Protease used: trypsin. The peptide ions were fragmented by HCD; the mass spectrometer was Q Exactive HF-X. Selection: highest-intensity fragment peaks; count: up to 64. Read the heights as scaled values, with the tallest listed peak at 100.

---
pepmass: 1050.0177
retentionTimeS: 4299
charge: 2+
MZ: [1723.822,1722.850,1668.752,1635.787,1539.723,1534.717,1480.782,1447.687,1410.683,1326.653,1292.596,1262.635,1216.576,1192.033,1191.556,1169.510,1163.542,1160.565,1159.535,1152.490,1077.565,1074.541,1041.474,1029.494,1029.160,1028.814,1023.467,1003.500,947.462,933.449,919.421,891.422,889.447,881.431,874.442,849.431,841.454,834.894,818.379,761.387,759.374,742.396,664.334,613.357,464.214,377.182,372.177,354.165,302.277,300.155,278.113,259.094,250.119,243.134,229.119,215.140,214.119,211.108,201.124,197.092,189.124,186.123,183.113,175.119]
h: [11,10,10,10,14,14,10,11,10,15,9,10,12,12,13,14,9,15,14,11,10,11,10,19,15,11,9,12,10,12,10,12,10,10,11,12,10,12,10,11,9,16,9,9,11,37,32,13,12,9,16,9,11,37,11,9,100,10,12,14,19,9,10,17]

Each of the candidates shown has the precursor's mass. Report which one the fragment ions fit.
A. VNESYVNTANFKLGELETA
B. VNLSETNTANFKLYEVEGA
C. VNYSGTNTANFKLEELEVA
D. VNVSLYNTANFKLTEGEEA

Option C. How many b and y ions match? 1 for A, 2 for B, 11 for C and 1 for D.

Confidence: firm
Marked peaks: 189.12 y2, 1077.57 y9, 1722.85 y16, 214.12 b2, 377.18 b3, 464.21 b4, 1169.51 b11, 1410.68 b13, 1539.72 b14, 834.89 b15(2+), 891.42 b16(2+), 300.16 y3-18, 197.09 b2-17, 1152.49 b11-17, 947.46 b17-17(2+), 186.12 a2, 354.17 LEE-18 internal, 372.18 LEE internal